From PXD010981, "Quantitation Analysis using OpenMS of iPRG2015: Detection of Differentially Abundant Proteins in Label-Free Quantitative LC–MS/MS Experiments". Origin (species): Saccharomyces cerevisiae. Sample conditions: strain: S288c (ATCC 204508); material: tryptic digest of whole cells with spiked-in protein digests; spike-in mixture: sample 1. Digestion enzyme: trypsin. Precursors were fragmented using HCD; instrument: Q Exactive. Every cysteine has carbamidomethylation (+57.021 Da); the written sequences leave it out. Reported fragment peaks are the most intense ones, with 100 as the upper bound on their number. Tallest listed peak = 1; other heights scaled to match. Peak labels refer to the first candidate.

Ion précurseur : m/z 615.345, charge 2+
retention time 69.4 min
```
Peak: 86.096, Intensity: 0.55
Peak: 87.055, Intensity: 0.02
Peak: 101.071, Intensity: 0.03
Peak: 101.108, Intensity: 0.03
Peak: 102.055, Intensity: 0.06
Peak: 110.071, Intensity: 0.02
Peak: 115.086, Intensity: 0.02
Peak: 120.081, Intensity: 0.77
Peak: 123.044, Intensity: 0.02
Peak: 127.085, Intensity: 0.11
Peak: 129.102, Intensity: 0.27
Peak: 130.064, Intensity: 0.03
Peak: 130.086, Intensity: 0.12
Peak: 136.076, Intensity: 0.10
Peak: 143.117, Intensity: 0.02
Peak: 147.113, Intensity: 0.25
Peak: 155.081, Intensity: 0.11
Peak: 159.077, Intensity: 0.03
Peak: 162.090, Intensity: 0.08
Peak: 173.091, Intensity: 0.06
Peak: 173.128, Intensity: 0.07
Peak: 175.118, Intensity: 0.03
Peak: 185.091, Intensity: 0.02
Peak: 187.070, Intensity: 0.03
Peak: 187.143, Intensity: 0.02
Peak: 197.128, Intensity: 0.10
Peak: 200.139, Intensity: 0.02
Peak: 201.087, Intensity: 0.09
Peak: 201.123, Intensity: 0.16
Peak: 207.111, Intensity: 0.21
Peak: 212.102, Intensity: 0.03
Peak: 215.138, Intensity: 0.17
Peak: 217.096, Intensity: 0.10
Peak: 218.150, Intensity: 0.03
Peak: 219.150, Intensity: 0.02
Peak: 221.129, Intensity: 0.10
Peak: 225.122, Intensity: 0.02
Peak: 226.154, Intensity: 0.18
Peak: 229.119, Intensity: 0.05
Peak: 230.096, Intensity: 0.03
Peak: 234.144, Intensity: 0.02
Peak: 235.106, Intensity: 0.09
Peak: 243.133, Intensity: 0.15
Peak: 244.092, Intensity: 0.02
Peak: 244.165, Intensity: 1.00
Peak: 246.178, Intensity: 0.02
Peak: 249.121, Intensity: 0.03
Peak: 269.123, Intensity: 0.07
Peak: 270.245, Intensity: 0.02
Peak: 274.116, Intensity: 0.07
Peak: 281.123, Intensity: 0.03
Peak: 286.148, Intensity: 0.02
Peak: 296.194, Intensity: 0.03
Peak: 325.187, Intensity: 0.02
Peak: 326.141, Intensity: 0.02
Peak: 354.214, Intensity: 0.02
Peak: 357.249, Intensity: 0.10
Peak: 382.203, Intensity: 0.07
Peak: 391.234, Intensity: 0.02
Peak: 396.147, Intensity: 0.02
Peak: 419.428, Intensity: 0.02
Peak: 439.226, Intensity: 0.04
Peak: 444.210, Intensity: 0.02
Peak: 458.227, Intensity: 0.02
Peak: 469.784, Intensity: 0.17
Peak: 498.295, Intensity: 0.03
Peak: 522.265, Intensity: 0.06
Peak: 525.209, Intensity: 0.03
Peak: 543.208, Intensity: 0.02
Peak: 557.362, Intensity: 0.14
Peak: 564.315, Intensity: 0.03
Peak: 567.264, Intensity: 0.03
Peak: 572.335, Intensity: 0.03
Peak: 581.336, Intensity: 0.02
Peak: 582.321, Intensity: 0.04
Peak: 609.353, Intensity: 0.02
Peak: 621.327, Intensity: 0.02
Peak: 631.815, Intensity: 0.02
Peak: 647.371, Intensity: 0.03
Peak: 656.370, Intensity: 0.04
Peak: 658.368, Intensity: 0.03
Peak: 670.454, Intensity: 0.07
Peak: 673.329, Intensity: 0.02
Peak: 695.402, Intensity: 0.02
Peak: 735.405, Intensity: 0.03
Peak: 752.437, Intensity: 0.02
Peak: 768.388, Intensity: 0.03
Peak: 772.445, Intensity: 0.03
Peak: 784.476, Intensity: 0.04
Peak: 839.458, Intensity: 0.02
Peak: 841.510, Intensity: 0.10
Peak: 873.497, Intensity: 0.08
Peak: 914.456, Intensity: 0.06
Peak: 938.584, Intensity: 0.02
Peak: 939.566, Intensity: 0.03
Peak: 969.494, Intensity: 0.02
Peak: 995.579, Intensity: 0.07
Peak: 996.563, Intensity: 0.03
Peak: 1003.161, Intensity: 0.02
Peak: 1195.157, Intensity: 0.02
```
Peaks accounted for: 86.096 (imm(L/I)), 87.055 (imm(N)), 101.108 (imm(K)), 120.081 (imm(F)), 127.085 (internal GP-28), 129.102 (y1-18), 130.086 (y1-17), 147.113 (y1), 155.081 (internal GP), 173.128 (internal TV-28), 187.143 (internal IT-28), 197.128 (internal IT-18), 201.123 (internal TV), 207.111 (a2), 212.102 (internal GPG), 215.138 (internal IT), 217.096 (b2-18), 226.154 (y2-18), 235.106 (b2), 244.165 (y2), 269.123 (internal PGN), 274.116 (b3-18), 357.249 (y3), 469.784 (y9^2), 498.295 (y10^2), 557.362 (y5), 582.321 (internal PGNITV), 670.454 (y6), 673.329 (b7), 841.510 (y8), 969.494 (b10-17), 995.579 (y10)
Candidate sequences:
1. FSGPGNITVIPK | very high
PTMs: none
Elemental formula: C57H92N14O16
Monoisotopic mass: 1228.6816 Da
Bond coverage: 8 of 11
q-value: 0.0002
Protein match: Probable di- and tripeptidase DUG2 (DUG2, P38149)
Organism: Saccharomyces cerevisiae
Observed mass: 1228.675 Da